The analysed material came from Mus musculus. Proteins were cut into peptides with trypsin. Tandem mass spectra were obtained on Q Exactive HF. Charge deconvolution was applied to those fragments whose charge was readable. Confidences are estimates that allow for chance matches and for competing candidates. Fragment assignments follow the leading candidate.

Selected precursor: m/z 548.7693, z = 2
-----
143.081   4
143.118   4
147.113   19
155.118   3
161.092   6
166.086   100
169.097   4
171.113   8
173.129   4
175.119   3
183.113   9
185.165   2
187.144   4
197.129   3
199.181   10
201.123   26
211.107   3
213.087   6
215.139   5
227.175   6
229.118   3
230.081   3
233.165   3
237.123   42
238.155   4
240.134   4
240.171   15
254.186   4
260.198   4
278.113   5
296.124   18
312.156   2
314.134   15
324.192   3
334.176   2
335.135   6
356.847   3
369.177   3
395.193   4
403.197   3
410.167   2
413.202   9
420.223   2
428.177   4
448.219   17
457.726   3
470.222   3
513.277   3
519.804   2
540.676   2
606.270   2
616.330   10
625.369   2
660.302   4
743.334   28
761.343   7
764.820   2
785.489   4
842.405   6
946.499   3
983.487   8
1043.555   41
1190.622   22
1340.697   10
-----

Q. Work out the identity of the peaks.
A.
| m/z | ion |
|---|---|
| 143.118 | a2 |
| 166.086 | y1 |
| 171.113 | b2 |
| 237.123 | y2 |
| 296.124 | int. PDT-H2O |
| 314.134 | int. PDT |
| 334.176 | b3 |
| 335.135 | int. GYN |
| 413.202 | int. PDTV |
| 420.223 | a4 |
| 428.177 | int. NPDT |
| 448.219 | b4 |
| 660.302 | b6 |
| 743.334 | b7-H2O |
| 761.343 | b7 |
| 842.405 | b8-H2O |

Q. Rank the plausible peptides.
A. IGYNPDTVAF (0.99)

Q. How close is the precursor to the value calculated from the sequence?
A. theoretical_mz=548.7691; error=+0.3 ppm.

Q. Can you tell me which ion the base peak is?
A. Peak at m/z 166.086, assigned y1: the last residue (F), charge 1+.

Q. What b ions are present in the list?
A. b2, b3, b4, b6 and b7.